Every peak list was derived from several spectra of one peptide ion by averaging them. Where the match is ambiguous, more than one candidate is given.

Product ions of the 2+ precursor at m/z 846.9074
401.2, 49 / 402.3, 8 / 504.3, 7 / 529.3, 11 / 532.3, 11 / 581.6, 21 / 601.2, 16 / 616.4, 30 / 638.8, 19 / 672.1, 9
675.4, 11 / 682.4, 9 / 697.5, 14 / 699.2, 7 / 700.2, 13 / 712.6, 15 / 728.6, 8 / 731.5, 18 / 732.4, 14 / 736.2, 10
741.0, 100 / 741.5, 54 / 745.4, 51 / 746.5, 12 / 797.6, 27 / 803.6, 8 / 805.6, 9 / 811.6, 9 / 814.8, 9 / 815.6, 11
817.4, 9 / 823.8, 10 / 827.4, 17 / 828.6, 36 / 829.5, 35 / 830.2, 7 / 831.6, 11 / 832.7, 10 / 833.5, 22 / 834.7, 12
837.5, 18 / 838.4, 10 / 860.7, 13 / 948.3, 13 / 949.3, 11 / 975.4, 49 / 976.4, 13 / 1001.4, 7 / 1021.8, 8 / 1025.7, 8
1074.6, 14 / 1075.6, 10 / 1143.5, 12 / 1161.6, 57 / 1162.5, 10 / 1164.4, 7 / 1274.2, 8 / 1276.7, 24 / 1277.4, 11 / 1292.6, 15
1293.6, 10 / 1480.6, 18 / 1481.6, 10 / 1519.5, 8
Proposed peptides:
1. VIGFDSVDDESKPER - confident, 99%
Modified residues: none | Elemental formula: C72H113N19O28 | Theoretical neutral mass: 1691.8002 Da | Explained intensity: 60% | Species: Schizosaccharomyces pombe | Residues the ladder does not order: P13-R15
Annotated peaks: 401.2 (y3), 402.3 (y3 13C), 504.3 (a5), 529.3 (y4), 532.3 (b5), 581.6 (y10^2+), 601.2 (b6-H2O), 616.4 (y5), 638.8 (y11^2+), 712.6 (y12^2+), 728.6 (y6-NH3), 741.0 (y13^2+), 745.4 (y6), 746.5 (y6 13C), 797.6 (y14^2+), 833.5 (b8), 948.3 (b9), 975.4 (y8), 976.4 (y8 13C), 1074.6 (y9), 1075.6 (y9 13C), 1143.5 (y10-H2O), 1161.6 (y10), 1162.5 (y10 13C), 1164.4 (b11), 1276.7 (y11), 1292.6 (b12), 1293.6 (b12 13C), 1480.6 (y13), 1481.6 (y13 13C)

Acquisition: Species: Schizosaccharomyces pombe. Fragmentation = CID. The fragment scans are low resolution (about ±0.5 m/z).